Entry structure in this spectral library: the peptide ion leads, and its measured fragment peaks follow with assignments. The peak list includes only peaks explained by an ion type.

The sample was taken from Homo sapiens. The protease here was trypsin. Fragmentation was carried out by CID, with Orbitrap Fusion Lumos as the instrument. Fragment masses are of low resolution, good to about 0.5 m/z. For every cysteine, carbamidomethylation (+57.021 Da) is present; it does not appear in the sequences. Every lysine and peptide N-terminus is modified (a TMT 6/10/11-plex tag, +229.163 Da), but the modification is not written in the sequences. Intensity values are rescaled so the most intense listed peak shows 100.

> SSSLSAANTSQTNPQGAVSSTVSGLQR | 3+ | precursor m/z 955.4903
303.20 -> 16 = y2
473.24 -> 38 = y4
474.29 -> 10 = y4 13C
560.26 -> 100 = y5
561.26 -> 32 = y5 13C
604.32 -> 24 = b4
659.36 -> 23 = y6
660.38 -> 13 = y6 13C
691.35 -> 22 = b5
692.43 -> 10 = b5 13C
694.09 -> 96 = y14^2
751.17 -> 21 = y15^2
760.38 -> 21 = y7
761.42 -> 13 = y7 13C
762.41 -> 28 = b6
763.40 -> 8 = b6 13C
801.61 -> 9 = y16^2
833.44 -> 37 = b7
834.51 -> 24 = b7 13C
843.61 -> 16 = b15-H2O^2
847.45 -> 29 = y8
848.34 -> 18 = y8 13C
852.72 -> 12 = b15^2
865.31 -> 8 = y17^2
881.43 -> 26 = b16^2
916.65 -> 70 = b17^2
934.50 -> 97 = y9
935.52 -> 61 = y9 13C
947.48 -> 16 = b8
948.40 -> 8 = b8 13C
966.26 -> 36 = b18^2
1033.50 -> 39 = y10
1034.54 -> 25 = y10 13C
1048.50 -> 28 = b9
1049.57 -> 20 = b9 13C
1104.59 -> 12 = y11
1135.60 -> 57 = b10
1136.54 -> 11 = b10 13C
1153.50 -> 9 = b22^2
1161.57 -> 37 = y12
1162.53 -> 29 = y12 13C
1197.04 -> 34 = b23^2
1263.63 -> 17 = b11
1364.65 -> 25 = b12
1365.63 -> 17 = b12 13C
1386.67 -> 55 = y14
1387.70 -> 42 = y14 13C
1478.65 -> 74 = b13
1479.64 -> 75 = b13 13C
1500.71 -> 8 = y15
Chance of being right: 99%

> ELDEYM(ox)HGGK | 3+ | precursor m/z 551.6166
314.27 -> 43 = y4^2
376.31 -> 5 = y1
433.32 -> 28 = y2
469.35 -> 20 = y6^2
490.37 -> 100 = y3
491.40 -> 5 = y3 13C
533.81 -> 44 = y7^2
587.34 -> 50 = b3
610.82 -> 23 = b8^2
627.40 -> 38 = y4
716.30 -> 45 = b4
717.43 -> 7 = b4 13C
879.45 -> 29 = b5
1026.44 -> 33 = b6
1027.40 -> 6 = b6 13C
Chance of being right: 99%

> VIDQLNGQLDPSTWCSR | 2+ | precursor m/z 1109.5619
329.21 -> 1 = b1
442.25 -> 2 = b2
557.35 -> 14 = b3
608.21 -> 1 = y4
685.36 -> 4 = b4
798.49 -> 3 = b5
875.38 -> 3 = y7-H2O
893.40 -> 100 = y7
912.56 -> 4 = b6
969.56 -> 2 = b7
1008.41 -> 4 = y8
1097.62 -> 3 = b8
1210.77 -> 5 = b9
1306.51 -> 3 = y11
1308.64 -> 6 = b10-NH3
1325.71 -> 85 = b10
1326.84 -> 2 = b10 13C
1420.54 -> 6 = y12
1533.61 -> 2 = y13
1644.72 -> 5 = y14-NH3
1661.77 -> 11 = y14
1776.73 -> 4 = y15
Chance of being right: 99%